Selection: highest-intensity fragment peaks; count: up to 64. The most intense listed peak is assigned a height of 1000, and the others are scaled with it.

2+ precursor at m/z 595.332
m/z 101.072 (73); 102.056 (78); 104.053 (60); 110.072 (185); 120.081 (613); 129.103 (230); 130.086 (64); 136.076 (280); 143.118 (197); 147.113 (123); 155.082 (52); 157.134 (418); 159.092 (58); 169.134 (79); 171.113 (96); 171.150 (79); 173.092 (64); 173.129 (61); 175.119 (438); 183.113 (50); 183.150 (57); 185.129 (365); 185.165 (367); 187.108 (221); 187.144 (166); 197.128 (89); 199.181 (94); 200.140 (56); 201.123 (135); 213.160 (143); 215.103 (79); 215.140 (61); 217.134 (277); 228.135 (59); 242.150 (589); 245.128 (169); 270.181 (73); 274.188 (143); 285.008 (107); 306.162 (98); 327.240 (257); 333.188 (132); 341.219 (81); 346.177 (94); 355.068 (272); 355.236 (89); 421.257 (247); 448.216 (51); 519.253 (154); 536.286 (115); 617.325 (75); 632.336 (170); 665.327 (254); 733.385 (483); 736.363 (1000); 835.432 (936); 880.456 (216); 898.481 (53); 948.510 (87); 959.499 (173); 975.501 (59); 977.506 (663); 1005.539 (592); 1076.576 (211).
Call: LAGLVAEDFVR 0.99
Elemental formula: C54H88N14O16; Intensity explained: 58%; Bonds covered: 10 of 10; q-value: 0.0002; Protein match: RESC1/2 CYTH-like domain-containing protein (Tb07.22O10.680, Q57XL7); Location: 455-465; Measured neutral mass: 1188.649 Da
Ions assigned:
m/z 101.072 (73) (n/a); 102.056 (78) (Imm-E); 104.053 (60) (n/a); 110.072 (185) (n/a); 120.081 (613) (Imm-F); 129.103 (230) (n/a); 130.086 (64) (n/a); 136.076 (280) (n/a); 143.118 (197) (int(GL-CO)); 147.113 (123) (n/a); 155.082 (52) (n/a); 157.134 (418) (a2+); 159.092 (58) (n/a); 169.134 (79) (n/a); 171.113 (96) (int(GL)); 171.150 (79) (n/a); 173.092 (64) (n/a); 173.129 (61) (n/a); 175.119 (438) (y1+); 183.113 (50) (n/a); 183.150 (57) (n/a); 185.129 (365) (b2+); 185.165 (367) (int(LV-CO)); 187.108 (221) (n/a); 187.144 (166) (n/a); 197.128 (89) (n/a); 199.181 (94) (n/a); 200.140 (56) (n/a); 201.123 (135) (n/a); 213.160 (143) (int(LV)); 215.103 (79) (n/a); 215.140 (61) (n/a); 217.134 (277) (n/a); 228.135 (59) (n/a); 242.150 (589) (b3+); 245.128 (169) (n/a); 270.181 (73) (int(GLV)); 274.188 (143) (y2+); 285.008 (107) (n/a); 306.162 (98) (n/a); 327.240 (257) (a4+); 333.188 (132) (n/a); 341.219 (81) (int(AGLV)); 346.177 (94) (n/a); 355.068 (272) (n/a); 355.236 (89) (b4+); 421.257 (247) (y3+); 448.216 (51) (n/a); 519.253 (154) (y4-NH3+); 536.286 (115) (y4+); 617.325 (75) (n/a); 632.336 (170) (n/a); 665.327 (254) (y5+); 733.385 (483) (n/a); 736.363 (1000) (y6+); 835.432 (936) (y7+); 880.456 (216) (n/a); 898.481 (53) (n/a); 948.510 (87) (y8+); 959.499 (173) (n/a); 975.501 (59) (n/a); 977.506 (663) (n/a); 1005.539 (592) (y9+); 1076.576 (211) (y10+).

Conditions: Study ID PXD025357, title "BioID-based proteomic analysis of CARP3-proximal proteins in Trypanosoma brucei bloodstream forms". organism=Trypanosoma brucei. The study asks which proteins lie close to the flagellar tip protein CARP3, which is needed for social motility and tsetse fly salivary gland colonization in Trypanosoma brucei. Sample conditions: material: cells; time: bloodstream form. Protease for the digest: trypsin. Acquisition was done on Q Exactive. Multiply charged fragments may be listed at their singly charged m/z, since the data were charge-deconvoluted.